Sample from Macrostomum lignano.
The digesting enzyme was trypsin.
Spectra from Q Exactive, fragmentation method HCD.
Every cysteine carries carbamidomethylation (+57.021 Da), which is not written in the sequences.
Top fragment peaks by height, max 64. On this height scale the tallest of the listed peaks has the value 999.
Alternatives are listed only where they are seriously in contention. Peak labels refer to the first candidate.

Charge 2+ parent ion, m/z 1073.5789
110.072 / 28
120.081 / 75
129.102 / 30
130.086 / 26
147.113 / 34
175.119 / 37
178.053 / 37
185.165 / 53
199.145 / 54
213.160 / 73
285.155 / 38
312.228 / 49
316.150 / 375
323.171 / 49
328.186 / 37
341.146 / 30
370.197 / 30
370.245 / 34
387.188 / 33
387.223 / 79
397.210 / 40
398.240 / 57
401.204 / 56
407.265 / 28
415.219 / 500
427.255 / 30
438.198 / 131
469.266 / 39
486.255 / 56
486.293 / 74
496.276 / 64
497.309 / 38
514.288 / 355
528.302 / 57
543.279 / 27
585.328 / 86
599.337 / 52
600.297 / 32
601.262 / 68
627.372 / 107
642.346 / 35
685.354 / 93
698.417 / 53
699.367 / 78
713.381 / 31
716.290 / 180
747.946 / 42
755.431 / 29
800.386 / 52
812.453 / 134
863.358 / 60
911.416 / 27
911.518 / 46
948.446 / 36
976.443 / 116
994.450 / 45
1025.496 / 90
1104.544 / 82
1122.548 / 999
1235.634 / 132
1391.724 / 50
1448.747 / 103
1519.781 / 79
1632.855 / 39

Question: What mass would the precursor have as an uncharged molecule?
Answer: The value is 2145.143 Da, the product of (m/z − 1.00728) and 2.

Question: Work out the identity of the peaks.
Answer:
y1 +K	147.113
y3 +FL	407.265
y5 +YD	685.354
y6 +D	800.386
y8 +PQ	1025.496
y9 +P	1122.548
y10 +I	1235.634
y12 +GV	1391.724
y13 +G	1448.747
y14 +A	1519.781
y15 +I	1632.855
b3 +SDI	316.150
b4 +V	415.219
b5 +V	514.288
b6 +I	627.372
b8 +AG	755.431
b9 +G	812.453
b10 +V	911.518
y1-H2O	129.102
y1-NH3	130.086
y7-NH3	911.416
y9-H2O	1104.544
b4-H2O	397.210
b5-H2O	496.276
a4	387.223
a5	486.293
IV-CO internal	185.165
VV internal	199.145
IV internal	213.160
AGGV internal	285.155
IVV internal	312.228
PPQ internal	323.171
DIV internal	328.186
PQD internal	341.146
DIVV internal	427.255
PPQD internal	438.198
PPQDY internal	601.262
PPQDYD internal	716.290
Imm-F	120.081

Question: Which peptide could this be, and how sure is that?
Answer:
#1 SDIVVIAGGVIPPQDYDFLK (prob. 99%)